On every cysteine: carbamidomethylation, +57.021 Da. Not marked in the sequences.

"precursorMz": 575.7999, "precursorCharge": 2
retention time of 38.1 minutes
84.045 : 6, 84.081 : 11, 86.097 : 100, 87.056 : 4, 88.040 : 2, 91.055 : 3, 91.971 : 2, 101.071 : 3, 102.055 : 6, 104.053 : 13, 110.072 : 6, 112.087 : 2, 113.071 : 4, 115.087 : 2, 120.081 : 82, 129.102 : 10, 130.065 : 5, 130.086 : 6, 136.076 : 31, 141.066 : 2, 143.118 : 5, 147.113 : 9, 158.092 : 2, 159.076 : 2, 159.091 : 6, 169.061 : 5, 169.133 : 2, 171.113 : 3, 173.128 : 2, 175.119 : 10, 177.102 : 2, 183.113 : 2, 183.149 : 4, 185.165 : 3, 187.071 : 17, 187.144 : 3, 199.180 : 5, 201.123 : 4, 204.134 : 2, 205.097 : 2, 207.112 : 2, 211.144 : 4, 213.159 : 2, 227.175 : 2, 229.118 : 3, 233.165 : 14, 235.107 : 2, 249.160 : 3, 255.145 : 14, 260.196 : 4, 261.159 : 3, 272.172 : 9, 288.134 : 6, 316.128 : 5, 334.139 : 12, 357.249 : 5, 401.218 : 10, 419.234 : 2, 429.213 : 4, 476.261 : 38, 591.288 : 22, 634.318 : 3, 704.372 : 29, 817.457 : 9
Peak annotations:
- immonium E-H2O, 84.045
- immonium L/I, 86.097
- immonium D, 88.040
- a1, 102.055
- immonium R-NH3, 112.087
- immonium F, 120.081
- y1-NH3, 158.092
- a2, 159.076
- b2-H2O, 169.061
- y1, 175.119
- int(GF-CO), 177.102
- b2, 187.071
- int(IL-CO), 199.180
- int(LD-CO), 201.123
- int(GF), 205.097
- int(IL), 227.175
- int(LD), 229.118
- int(FI-CO), 233.165
- y2-NH3, 255.145
- int(FI), 261.159
- y2, 272.172
- b3-H2O, 316.128
- b3, 334.139
- b4-H2O, 429.213
- y4, 476.261
- y5, 591.288
- y6, 704.372
- y7, 817.457
Suggested sequence: EGFILDGFPR
Certainty: 99%
Formula: C54H79N13O15
Calculated mass: 1149.5819 Da
Precursor error: +2.9 ppm

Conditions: Digested with trypsin. Instrument: Q Exactive, HCD.